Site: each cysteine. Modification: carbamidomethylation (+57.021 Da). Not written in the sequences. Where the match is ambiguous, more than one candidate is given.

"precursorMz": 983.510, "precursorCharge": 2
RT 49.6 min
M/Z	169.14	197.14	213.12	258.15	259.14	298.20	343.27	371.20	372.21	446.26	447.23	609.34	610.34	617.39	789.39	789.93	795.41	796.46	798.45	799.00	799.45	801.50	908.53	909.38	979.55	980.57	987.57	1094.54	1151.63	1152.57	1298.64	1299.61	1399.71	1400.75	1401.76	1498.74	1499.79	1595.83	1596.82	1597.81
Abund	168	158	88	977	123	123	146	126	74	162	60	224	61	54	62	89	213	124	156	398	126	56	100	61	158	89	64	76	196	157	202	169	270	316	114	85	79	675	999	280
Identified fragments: 446.26 y4; 609.34 y5; 795.41 y6; 908.53 y7; 979.55 y8; 1094.54 y9; 1151.63 y10; 1298.64 y11; 1399.71 y12; 1498.74 y13; 1595.83 y14; 258.15 b3; 987.57 b10; 789.39 y14-H2O^2; 343.27 a4; 371.20 b4 or y3-H2O; 798.45 y14^2 or b8-NH3; 447.23 y4 iso1; 610.34 y5 iso1; 796.46 y6 iso1; 909.38 y7 iso1; 980.57 y8 iso1; 1152.57 y10 iso1; 1299.61 y11 iso1; 1499.79 y13 iso1
Sequences that fit:
1) SGLIPVTFGDALWYGQNK, 99%
Modified residues: none | Theoretical neutral mass: 1964.9996 Da | Explained intensity: 60% | Bond coverage: 12 of 17 | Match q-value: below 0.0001 | Neutral mass: 1965.005 Da

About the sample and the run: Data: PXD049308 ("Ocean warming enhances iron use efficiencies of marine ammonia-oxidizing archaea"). In terms of species, the sample is from Nitrosopumilus maritimus SCM1. The sample: strain: SCM1; material: whole cells; medium: trace metal clean medium with 1 mM ammonia. Proteolysis: trypsin. The mass spectrometer used for acquisition was Orbitrap Fusion. Low-resolution MS/MS; allow 0.5 m/z on fragment masses.